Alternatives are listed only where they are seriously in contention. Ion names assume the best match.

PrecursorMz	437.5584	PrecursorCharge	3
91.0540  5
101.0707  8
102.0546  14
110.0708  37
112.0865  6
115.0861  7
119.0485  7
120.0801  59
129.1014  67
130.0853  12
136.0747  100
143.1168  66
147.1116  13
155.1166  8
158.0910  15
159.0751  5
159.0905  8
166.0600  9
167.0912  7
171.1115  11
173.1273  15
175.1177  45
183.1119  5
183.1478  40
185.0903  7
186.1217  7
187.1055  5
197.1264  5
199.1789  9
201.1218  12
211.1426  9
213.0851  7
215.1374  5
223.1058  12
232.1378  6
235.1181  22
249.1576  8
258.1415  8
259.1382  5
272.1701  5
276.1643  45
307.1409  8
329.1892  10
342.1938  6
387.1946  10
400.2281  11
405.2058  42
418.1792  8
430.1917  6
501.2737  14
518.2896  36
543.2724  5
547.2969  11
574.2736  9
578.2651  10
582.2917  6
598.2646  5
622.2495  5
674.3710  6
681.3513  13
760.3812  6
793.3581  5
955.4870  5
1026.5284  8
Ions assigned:
| m/z | ion |
|---|---|
| 102.0546 | imm E |
| 112.0865 | imm R-NH3 |
| 136.0747 | imm Y |
| 158.0910 | y1-NH3 |
| 175.1177 | y1 |
| 186.1217 | b2 |
| 259.1382 | y2-NH3 |
| 276.1643 | y2 |
| 307.1409 | b6-NH3++ |
| 387.1946 | y3-H2O |
| 405.2058 | y3 |
| 430.1917 | b4 |
| 518.2896 | y4 |
| 543.2724 | b5 |
| 681.3513 | y5 |
Best match: GKEDLSYIETR, probability 0.99
Modified residues: none
Molecular formula: C56H91N15O21
Error: +1.5 ppm
Intensity explained: 36%
Bond coverage: 8 of 10
Protein: Transmembrane protein (PTTT1_LOCUS52544, A0A8J9TZI9)
Taxon: Phaeodactylum tricornutum

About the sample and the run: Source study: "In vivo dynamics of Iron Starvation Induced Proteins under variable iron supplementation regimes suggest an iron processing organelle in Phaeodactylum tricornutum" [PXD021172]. The sample was prepared from Phaeodactylum tricornutum. Sample conditions: material: cells. The proteins had been digested by trypsin. Spectra were acquired on Q Exactive Plus.